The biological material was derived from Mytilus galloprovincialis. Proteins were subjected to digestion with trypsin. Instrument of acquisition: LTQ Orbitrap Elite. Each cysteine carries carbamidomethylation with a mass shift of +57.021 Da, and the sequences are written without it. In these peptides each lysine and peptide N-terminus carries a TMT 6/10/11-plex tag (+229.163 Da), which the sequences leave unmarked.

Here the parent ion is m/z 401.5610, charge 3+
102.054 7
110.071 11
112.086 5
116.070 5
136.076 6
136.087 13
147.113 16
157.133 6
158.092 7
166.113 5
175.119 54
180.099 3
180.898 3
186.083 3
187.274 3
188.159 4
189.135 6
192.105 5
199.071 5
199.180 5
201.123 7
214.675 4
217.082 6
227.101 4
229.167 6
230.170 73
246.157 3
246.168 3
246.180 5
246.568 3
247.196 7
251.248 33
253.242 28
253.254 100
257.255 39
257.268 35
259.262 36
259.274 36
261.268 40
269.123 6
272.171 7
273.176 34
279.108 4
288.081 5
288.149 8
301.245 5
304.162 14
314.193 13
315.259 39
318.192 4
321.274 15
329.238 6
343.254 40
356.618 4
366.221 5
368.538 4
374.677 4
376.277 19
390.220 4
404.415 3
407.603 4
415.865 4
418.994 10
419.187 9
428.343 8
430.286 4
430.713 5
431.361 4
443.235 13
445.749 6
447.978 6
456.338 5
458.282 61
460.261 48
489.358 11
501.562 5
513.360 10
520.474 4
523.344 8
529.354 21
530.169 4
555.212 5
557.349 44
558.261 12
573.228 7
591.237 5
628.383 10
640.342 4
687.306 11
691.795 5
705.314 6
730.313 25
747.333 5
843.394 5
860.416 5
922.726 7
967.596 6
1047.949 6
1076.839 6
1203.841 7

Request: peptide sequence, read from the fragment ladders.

At charge 3+, a precursor m/z of 401.5610 gives a neutral mass of 1201.661 Da.

Reading from the C-terminal end, the y series starts at water plus a proton (19.018):
y1 175.119: +156.101 = R
y3 460.261: +285.142 = a gap, perhaps E + R, or V + W
y(n) 747.333: +287.072 = a stretch that the mass alone does not identify
y(n) 860.416: +113.083 = L/I
From the final y ion to the whole peptide (MH+): 342.25 = L/I with the terminal +229.16

b series, read from the N-terminus, starting from a proton (1.007):
b1 343.254: +342.247 = L/I with the terminal +229.16
b2 456.338: +113.084 = L/I
b3 513.360: +57.022 = G
b4 628.383: +115.023 = D

Given the precursor mass, the b ion at 628.383 and the y ion at 460.261 break bonds that are 115.03 apart: D

That gives LLGDD[285.142 Da]R; these steps do not settle the rest. Each L may be isoleucine.

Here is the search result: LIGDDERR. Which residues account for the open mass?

285.142: ER, 285.144 by calculation
Peptide mass: 1201.662 Da (calculated).

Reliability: 99%
Fragment annotation:
- imm E, 102.05
- imm R-NH3, 112.09
- y1-NH3, 158.09
- y2^2, 166.11
- y1, 175.12
- tag ion, 230.17
- GDD internal, 288.08
- y4^2, 288.15
- y2-NH3, 314.19
- a1, 315.26
- b1, 343.25
- a2, 428.34
- y7^2, 430.71
- y3-NH3, 443.24
- b2, 456.34
- y3, 460.26
- b3, 513.36
- y4-NH3, 558.26
- b4, 628.38
- y6-NH3, 730.31
- y6, 747.33
- y7-NH3, 843.39
- y7, 860.42